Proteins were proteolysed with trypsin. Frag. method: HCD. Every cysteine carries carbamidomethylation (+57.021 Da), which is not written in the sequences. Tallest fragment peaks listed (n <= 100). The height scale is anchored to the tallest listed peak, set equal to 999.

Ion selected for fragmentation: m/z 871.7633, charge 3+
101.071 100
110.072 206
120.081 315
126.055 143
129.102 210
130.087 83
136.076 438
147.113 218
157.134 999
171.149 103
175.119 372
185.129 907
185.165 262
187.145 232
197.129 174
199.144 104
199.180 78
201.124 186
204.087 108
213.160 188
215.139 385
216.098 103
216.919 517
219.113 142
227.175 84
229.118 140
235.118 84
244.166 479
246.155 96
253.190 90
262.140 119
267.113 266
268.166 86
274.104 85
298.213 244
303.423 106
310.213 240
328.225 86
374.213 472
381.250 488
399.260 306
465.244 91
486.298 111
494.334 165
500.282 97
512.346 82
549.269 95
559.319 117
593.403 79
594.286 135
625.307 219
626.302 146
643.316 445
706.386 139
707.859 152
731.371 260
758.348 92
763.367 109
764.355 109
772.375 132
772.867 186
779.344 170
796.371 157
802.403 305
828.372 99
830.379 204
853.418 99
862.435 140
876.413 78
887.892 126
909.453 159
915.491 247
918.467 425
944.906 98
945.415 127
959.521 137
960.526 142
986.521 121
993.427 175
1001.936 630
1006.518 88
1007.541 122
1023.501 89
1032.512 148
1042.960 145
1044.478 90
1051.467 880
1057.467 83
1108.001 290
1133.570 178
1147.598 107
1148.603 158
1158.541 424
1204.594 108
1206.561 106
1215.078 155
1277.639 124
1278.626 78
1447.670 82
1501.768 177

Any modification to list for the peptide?
Yes, namely oxidation on H17.

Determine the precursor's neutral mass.
2612.268 Da, calculated as (m/z − 1.00728) × 3.

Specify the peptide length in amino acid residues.
Peptide length = 23 residues.

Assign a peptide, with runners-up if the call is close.
AILTLVNNDDRDSYNLH[Oxidation]PGDAQR, probable, 90%

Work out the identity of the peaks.
immonium Q 101.071, immonium H 110.072, immonium Y 136.076, a2 157.134, y1 175.119, b2 185.129, int. LV-CO 185.165, int. LT-CO 187.145, int. LT-H2O 197.129, int. IL-CO 199.180, int. LV 213.160, int. LT 215.139, int. IL 227.175, b3 298.213, int. ILT-H2O 310.213, int. ILT 328.225, y3 374.213, b4-H2O 381.250, b4 399.260, b5-H2O 494.334, b5 512.346, b6-H2O 593.403, y6-H2O 625.307, y6 643.316, y13-NH3^2+ 764.355, y13^2+ 772.867, y7-NH3 779.344, y7 796.371, y14^2+ 830.379, y15^2+ 887.892, y8 909.453, y16^2+ 944.906, y16^2+ isotope 945.415, y17-NH3^2+ 993.427, y17^2+ 1001.936, y9 1023.501, y18-NH3^2+ 1042.960, y18^2+ 1051.467, y19^2+ 1108.001, y20^2+ 1158.541, y21-NH3^2+ 1206.561, y21^2+ 1215.078

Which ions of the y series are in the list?
y1, y3, y6, y7, y8, y9, y13, y14, y15, y16, y17, y18, y19, y20 and y21.

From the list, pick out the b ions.
b2, b3, b4 and b5.

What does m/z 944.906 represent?
The ion y16^2+ accounts for m/z 944.906: the last 16 residues (NDDRDSYNLHPGDAQR), charge 2+.

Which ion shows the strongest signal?
m/z 157.134 is due to a2, that is, the first 2 residues (AI), charge 1+, minus CO.